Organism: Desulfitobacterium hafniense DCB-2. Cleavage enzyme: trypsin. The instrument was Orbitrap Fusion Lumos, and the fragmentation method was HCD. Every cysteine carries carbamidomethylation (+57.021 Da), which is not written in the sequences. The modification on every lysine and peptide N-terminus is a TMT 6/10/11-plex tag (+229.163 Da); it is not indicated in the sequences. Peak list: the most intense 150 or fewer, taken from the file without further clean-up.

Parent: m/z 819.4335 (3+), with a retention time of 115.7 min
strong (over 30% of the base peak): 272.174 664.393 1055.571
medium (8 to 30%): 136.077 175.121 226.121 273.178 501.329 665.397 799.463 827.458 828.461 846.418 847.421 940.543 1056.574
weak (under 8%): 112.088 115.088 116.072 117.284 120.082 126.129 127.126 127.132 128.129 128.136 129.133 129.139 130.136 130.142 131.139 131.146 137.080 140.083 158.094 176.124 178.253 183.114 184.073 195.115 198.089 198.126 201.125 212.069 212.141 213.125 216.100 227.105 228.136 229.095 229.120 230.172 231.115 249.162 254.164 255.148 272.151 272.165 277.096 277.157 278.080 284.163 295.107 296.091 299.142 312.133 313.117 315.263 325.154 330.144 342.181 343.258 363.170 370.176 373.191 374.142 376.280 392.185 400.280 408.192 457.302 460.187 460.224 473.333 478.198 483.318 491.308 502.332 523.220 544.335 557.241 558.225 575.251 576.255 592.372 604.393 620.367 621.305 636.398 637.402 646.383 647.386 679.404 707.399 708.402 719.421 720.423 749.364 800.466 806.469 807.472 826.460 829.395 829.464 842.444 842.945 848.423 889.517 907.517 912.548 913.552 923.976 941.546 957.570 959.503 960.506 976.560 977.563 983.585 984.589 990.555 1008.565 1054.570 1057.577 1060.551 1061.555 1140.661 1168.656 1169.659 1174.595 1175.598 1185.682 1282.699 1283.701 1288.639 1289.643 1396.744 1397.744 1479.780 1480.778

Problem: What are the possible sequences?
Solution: {"LGTYYLDLNNTLPQFSDPR": "99%"}

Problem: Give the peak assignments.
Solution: immonium R-NH3 at 112.088, immonium F at 120.082, reporter at 126.129, reporter at 127.126, reporter at 127.132, reporter at 128.129, reporter at 128.136, reporter at 129.133, reporter at 129.139, reporter at 130.136, reporter at 130.142, reporter at 131.139, reporter at 131.146, immonium Y at 136.077, immonium Y isotope at 137.080, y1-NH3 at 158.094, y1 at 175.121, y1 isotope at 176.124, internal-NT-H2O at 198.089, internal-PQ-CO at 198.126, internal-LD-CO at 201.125, internal-NT at 216.100, internal-PQ at 226.121, internal-LN at 228.136, internal-NN at 229.095, internal-LD at 229.120, tag ion at 230.172, internal-YL-CO at 249.162, y2-H2O at 254.164, y2-NH3 at 255.148, y2 at 272.174, y2 isotope at 273.178, internal-YL at 277.157, internal-NNT-H2O at 312.133, a1 at 315.263, internal-NNT at 330.144, internal-LNN at 342.181, b1 at 343.258, internal-QFS at 363.170, y3-NH3 at 370.176, internal-PQF at 373.191, internal-YLD at 392.185, b2 at 400.280, internal-PQFS at 460.224, a3 at 473.333, internal-QFSD at 478.198, b3-H2O at 483.318, b3 at 501.329, b3 isotope at 502.332, internal-PQFSD at 575.251, internal-PQFSD isotope at 576.255, y5 at 621.305, a4 at 636.398, a4 isotope at 637.402, b4-H2O at 646.383, b4-H2O isotope at 647.386, b4 at 664.393, b4 isotope at 665.397, y6 at 749.364, a5 at 799.463, a5 isotope at 800.466, b5 at 827.458, b5 isotope at 828.461, y7-NH3 at 829.395, b5 2nd isotope at 829.464, y7 at 846.418, y7 isotope at 847.421, y7 2nd isotope at 848.423, a6 at 912.548, a6 isotope at 913.552, b6 at 940.543, b6 isotope at 941.546, y8 at 959.503, y8 isotope at 960.506, b7 at 1055.571, b7 isotope at 1056.574, b7 2nd isotope at 1057.577, y9 at 1060.551, y9 isotope at 1061.555, a8 at 1140.661, b8 at 1168.656, b8 isotope at 1169.659, y10 at 1174.595, y10 isotope at 1175.598, b9 at 1282.699, b9 isotope at 1283.701, y11 at 1288.639, y11 isotope at 1289.643, b10 at 1396.744, b10 isotope at 1397.744, b11-H2O at 1479.780, b11-H2O isotope at 1480.778

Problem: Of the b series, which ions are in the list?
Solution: b1, b2, b3, b4, b5, b6, b7, b8, b9 and b10.

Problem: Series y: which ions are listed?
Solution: y1, y2, y5, y6, y7, y8, y9, y10 and y11.

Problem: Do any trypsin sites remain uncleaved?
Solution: Zero.

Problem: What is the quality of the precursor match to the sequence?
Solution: The m/z calculates to 819.4268, so the error is +8.2 ppm.